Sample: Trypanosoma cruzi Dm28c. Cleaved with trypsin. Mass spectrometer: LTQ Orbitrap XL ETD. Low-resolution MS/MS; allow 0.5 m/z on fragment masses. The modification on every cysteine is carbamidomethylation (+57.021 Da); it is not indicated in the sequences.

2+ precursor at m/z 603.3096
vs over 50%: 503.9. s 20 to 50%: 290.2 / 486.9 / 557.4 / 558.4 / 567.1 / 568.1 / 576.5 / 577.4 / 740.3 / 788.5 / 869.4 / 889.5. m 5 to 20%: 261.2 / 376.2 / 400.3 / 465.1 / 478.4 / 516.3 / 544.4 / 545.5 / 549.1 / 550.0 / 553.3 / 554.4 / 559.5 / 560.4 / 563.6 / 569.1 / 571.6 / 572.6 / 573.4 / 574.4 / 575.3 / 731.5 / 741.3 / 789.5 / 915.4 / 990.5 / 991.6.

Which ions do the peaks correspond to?
516.3 [y4], 731.5 [y6 +SQ], 788.5 [y7 +G], 889.5 [y8 +T], 990.5 [y9 +T], 486.9 [y9-H2O 2+], 400.3 [b4-H2O], 789.5 [y7 13C], 991.6 [y9 13C]

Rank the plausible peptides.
{"TNTTGSQLQQK": 0.99}

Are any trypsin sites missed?
Zero missed sites.

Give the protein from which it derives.
Phosphatase 2C (TCDM_01987, V5BSS7), residues 187 to 197.